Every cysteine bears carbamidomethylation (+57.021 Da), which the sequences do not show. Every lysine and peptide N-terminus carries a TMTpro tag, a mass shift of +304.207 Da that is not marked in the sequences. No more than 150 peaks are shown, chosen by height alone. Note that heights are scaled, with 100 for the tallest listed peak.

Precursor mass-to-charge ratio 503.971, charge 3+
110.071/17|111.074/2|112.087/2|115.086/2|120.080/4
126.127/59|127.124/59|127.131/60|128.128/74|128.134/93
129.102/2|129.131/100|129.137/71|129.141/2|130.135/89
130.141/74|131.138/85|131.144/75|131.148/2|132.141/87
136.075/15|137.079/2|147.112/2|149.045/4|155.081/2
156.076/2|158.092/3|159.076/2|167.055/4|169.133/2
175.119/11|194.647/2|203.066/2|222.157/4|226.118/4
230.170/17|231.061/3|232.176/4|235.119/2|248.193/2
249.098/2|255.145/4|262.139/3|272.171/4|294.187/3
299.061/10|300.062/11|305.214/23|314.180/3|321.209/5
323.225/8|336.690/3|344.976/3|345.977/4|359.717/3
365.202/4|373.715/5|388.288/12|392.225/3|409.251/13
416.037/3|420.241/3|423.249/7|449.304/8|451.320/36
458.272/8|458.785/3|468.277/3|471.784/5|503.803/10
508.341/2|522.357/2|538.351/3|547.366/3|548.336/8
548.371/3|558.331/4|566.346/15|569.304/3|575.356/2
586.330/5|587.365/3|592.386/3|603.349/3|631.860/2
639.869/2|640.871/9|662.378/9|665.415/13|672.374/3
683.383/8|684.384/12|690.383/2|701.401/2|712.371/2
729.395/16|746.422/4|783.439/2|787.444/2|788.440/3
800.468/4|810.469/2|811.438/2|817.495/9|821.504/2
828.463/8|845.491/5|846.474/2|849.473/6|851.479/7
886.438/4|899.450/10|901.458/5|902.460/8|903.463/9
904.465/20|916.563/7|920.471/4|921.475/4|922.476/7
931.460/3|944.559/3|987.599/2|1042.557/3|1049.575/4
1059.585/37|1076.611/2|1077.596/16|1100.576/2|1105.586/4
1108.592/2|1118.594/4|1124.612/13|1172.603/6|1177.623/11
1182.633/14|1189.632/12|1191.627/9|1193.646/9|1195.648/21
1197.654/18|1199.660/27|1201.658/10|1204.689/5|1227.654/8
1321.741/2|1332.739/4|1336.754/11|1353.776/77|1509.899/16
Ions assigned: 451.320 [y1] | 566.346 [y2] | 665.415 [y3] | 821.504 [y5] | 468.277 [y6 2+] | 575.356 [b2] | 746.422 [b4] | 373.715 [b4 2+] | 845.491 [b5] | 423.249 [b5 2+] | 944.559 [b6] | 1059.585 [b7] | 548.336 [y2-H2O] | 558.331 [b2-NH3] | 672.374 [b3-NH3] | 336.690 [b3-NH3 2+] | 729.395 [b4-NH3] | 365.202 [b4-NH3 2+] | 828.463 [b5-NH3] | 1042.557 [b7-NH3] | 547.366 [a2] | 817.495 [a5] | 916.563 [a6] | 1509.899 [prec] | 112.087 [R-NH3 immonium] | 305.214 [cleaved tag] | 126.127 [tag reporter] | 127.124 [tag reporter] | 127.131 [tag reporter] | 128.128 [tag reporter] | 128.134 [tag reporter] | 129.131 [tag reporter] | 129.137 [tag reporter] | 129.141 [tag reporter] | 130.135 [tag reporter] | 130.141 [tag reporter] | 131.138 [tag reporter] | 131.144 [tag reporter] | 131.148 [tag reporter] | 132.141 [tag reporter]
Call: RNNGVVDK (very strong)
Modifications: only the fixed ones; Chemical formula: C52[13C]14H114N16[15N]4O19; Calculated monoisotopic mass: 1508.8920 Da; Explained intensity: 62%; Backbone bonds with an ion: 6 of 7; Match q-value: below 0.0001; From protein: Bifunctional purine biosynthesis protein ATIC (Atic, Q9CWJ9); Position in protein: 390-397; Taxon: Mus musculus; Measured neutral mass: 1508.891 Da

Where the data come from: This one is from Mus musculus. Conditions of this sample: material: chondrocytes; extract: total protein (unenriched); fraction: 05. The sample was digested using trypsin. Source instrument: Orbitrap Fusion Lumos.